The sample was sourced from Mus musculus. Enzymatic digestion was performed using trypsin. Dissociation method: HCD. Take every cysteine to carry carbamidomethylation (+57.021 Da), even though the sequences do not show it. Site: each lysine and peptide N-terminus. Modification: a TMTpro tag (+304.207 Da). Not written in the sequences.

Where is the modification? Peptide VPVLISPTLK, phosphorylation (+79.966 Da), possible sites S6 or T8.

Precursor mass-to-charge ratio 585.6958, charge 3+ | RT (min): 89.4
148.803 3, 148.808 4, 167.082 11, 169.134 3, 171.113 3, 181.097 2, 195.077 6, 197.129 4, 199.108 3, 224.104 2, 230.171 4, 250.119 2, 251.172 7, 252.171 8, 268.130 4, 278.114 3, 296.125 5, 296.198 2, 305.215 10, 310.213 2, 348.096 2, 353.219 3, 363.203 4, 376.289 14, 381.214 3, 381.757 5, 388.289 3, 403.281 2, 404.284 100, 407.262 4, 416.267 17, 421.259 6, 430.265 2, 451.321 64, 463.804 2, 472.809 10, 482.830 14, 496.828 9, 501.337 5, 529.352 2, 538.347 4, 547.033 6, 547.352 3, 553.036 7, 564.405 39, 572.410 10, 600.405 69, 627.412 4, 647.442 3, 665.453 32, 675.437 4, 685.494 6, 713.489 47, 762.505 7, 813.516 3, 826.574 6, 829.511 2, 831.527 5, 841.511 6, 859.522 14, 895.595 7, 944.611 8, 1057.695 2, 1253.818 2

The modification is on S6: VPVLIS(ph)PTLK. S6 accounts for y4++ at 381.757, y3 at 665.453 and y4 at 762.505, which T8 cannot do.

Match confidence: very high, 99%
Peak identities: 451.321: y1, 564.405: y2, 665.453: y3, 762.505: y4, 381.757: y4++, 404.284: b1, 501.337: b2, 600.405: b3, 713.489: b4, 826.574: b5, 647.442: y3-H2O, 831.527: y5-H3PO4, 416.267: y5-H3PO4++, 944.611: y6-H3PO4, 472.809: y6-H3PO4++, 1057.695: y7-H3PO4, 529.352: y7-H3PO4++, 1253.818: y9-H3PO4, 627.412: y9-H3PO4++, 895.595: b6-H3PO4, 376.289: a1, 572.410: a3, 685.494: a4, 553.036: precursor-H3PO4+++, 169.134: PV-CO internal, 171.113: PT-CO internal, 181.097: PT-H2O internal, 197.129: PV internal, 199.108: PT internal, 310.213: PVL internal, 305.215: tag ion